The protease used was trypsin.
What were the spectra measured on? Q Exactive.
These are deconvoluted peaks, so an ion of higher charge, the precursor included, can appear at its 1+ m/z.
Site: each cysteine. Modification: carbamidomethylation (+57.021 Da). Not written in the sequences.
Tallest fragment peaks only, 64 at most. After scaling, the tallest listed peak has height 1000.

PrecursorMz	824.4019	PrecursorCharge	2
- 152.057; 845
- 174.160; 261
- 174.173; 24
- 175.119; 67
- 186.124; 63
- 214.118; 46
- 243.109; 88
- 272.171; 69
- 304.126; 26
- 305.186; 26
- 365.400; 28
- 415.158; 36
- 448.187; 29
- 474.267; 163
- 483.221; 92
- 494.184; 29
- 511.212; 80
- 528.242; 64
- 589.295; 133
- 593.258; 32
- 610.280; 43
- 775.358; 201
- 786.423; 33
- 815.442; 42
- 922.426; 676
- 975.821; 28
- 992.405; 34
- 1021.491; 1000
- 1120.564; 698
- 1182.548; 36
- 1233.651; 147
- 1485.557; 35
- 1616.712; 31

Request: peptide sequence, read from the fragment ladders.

The 2+ precursor at m/z 824.4019 corresponds to a neutral mass of 1646.789 Da.

y ions: C-terminus first, starting mass water plus a proton (19.018):
y1 175.119: +156.101 = R
y2 272.171: +97.052 = P
y4 474.267: +202.096 = a gap (could be A + M, or T + T, in either order)
y5 589.295: +115.028 = D
y 775.358: +186.063 = a gap (could be W, or A + D, or E + G, in either order)
y 922.426: +147.068 = F
y 1021.491: +99.065 = V
y 1120.564: +99.073 = V
y 1233.651: +113.087 = L/I
From the end of the y ladder to the whole peptide (MH+): 414.15 = residues left unassigned

The b series goes from the N-terminus, and its starting value is a proton (1.007):
b 415.158: +414.151 = residues left unassigned
b 528.242: +113.084 = L/I

The steps fix [414.151 Da]LVVF[186.063 Da]D[202.096 Da]PR, where a mass stands for residues that they leave open. L is written for L/I.

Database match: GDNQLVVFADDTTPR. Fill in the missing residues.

414.151: GDNQ, 414.150 by calculation
186.063: AD, 186.064 by calculation
202.096: TT, 202.095 by calculation
The peptide's calculated mass is 1646.790 Da.

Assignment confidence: high
Labelled peaks:
ion	m/z
y1	175.119
int NQ	243.109
y2	272.171
b4	415.158
y4	474.267
b5-NH3	511.212
b5	528.242
y5	589.295
b6-NH3	610.280
y7	775.358
y8	922.426
y9	1021.491
y10	1120.564
y11	1233.651